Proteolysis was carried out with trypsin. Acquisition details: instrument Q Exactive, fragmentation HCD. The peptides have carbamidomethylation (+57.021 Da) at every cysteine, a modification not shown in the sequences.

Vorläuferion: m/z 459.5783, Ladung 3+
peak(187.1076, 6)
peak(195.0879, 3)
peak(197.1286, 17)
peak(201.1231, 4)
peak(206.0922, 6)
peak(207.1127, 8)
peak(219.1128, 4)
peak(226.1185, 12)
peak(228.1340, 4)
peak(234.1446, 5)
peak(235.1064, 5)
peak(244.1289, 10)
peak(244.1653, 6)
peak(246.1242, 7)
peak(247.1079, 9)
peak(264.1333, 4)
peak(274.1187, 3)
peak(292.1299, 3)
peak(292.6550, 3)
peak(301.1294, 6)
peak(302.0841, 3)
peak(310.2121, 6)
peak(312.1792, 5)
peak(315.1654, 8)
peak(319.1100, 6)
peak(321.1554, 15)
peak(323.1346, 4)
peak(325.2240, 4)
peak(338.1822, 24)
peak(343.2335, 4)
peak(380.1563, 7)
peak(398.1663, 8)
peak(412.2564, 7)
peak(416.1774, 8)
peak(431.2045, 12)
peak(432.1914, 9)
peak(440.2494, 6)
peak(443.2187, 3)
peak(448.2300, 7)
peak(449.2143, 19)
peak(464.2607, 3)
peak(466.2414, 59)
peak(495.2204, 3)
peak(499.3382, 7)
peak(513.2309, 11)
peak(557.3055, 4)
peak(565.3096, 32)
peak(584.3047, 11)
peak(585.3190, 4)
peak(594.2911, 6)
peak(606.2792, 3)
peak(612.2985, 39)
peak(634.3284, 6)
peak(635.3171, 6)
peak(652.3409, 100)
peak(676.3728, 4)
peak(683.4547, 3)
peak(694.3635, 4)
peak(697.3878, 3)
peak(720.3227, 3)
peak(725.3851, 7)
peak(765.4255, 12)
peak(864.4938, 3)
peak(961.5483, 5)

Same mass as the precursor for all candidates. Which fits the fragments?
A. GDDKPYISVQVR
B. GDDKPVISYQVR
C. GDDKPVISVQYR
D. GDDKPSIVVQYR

C = GDDKPVISVQYR.

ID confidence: 99%
Peaks accounted for: int(SV) (187.1076), int(PV) (197.1286), int(IS) (201.1231), int(VQ) (228.1340), int(DK) (244.1289), int(QY-28) (264.1333), int(QY) (292.1299), int(PVI) (310.2121), int(SVQ) (315.1654), y2-17 (321.1554), int(KPV) (325.2240), y2 (338.1822), b4-18 (398.1663), b4 (416.1774), int(DKPV) (440.2494), y3-18 (448.2300), y3-17 (449.2143), y3 (466.2414), b5-18 (495.2204), b5 (513.2309), y4 (565.3096), a6 (584.3047), b6-18 (594.2911), b6 (612.2985), y5-18 (634.3284), y5-17 (635.3171), y5 (652.3409), a7 (697.3878), b7 (725.3851), y6 (765.4255), y7 (864.4938), y8 (961.5483)